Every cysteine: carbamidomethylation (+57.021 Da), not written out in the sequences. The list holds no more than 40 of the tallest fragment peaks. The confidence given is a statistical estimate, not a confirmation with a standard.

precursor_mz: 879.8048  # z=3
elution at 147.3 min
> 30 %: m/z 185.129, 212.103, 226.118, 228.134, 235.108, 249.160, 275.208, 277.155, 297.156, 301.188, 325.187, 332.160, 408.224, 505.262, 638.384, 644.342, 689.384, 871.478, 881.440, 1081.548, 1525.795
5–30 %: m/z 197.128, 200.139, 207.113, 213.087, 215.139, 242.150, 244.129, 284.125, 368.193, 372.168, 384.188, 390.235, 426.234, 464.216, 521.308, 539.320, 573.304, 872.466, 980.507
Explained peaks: 249.160: a2, 277.155: b2, 226.118: int AAT(-h2o), 332.160: int PAY, 644.342: b7, 297.156: int QPA, 275.208: y2, 1525.795: y14, 1081.548: y10, 505.262: y4, 689.384: y6, 244.129: y4-H2O++, 980.507: y9, 390.235: y3, 573.304: b6
Peptide call: IYAAT(-h2o)AAINIQPAYLTGAYAIDDKK (unlikely, 35%)
Neutral mass: 2636.393 Da

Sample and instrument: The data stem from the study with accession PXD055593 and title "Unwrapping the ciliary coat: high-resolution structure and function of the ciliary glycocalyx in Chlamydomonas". Derived from Chlamydomonas reinhardtii. The study characterises the ciliary glycocalyx of Chlamydomonas reinhardtii, whose main component is the mucin-like glycoprotein FMG1B, using cryo-EM, cryo-ET and proteomics, and compares wild type with fmg1b and fmg1a-fmg1b mutants. The runs deposited here are in-source CID LC-MS/MS analyses of isolated cilia from the wild-type strain, used to identify N-glycosites of FMG1B. enzyme=trypsin. Which instrument and fragmentation? Q Exactive HF and HCD.